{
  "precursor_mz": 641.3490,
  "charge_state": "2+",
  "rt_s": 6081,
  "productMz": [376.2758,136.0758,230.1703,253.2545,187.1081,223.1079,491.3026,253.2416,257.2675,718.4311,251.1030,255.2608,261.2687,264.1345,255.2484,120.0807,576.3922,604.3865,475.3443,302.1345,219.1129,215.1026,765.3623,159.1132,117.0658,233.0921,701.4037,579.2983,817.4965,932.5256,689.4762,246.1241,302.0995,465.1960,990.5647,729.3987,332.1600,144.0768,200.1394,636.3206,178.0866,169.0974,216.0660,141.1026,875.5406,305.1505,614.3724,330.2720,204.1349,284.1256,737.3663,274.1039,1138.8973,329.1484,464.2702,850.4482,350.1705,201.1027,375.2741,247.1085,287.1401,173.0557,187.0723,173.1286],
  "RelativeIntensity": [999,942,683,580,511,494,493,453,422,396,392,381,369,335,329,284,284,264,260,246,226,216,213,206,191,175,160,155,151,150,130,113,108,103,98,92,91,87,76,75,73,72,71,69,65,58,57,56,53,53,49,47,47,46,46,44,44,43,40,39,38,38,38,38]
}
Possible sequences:
1) YSVDVNLDK(+229.16) (prob. 99%)
Chemical formula: C54[13C]4H93N12[15N]O19
Precursor error: +1.5 ppm
Share of listed intensity explained: 45%
Backbone bonds with an ion: 7 of 8
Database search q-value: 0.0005
From protein: 60S ribosomal protein L27 (MGAL_10B017705, A0A8B6CM15)
Residues: 85-93
Fragment matches: 136.08 imm(Y), 223.11 a2, 230.17 whole tag, 233.09 b2-H2O, 251.10 b2, 284.13 int(SVD-H2O), 302.13 int(SVD), 329.15 int(DVN), 332.16 b3-H2O, 350.17 b3, 376.28 y1, 465.20 b4, 491.30 y2, 604.39 y3, 701.40 y4-NH3, 718.43 y4, 817.50 y5, 932.53 y6

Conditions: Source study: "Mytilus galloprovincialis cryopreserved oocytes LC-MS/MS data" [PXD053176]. Organism(s): Mytilus galloprovincialis. The sample: material: oocytes; multiplexed conditions: seawater control, DMSO 1.5 M, ethylene glycol 1.5 M, each cryoprotectant with flash freezing or monitored slow freezing; fraction: 2. Protease: trypsin. Data acquired on LTQ Orbitrap Elite.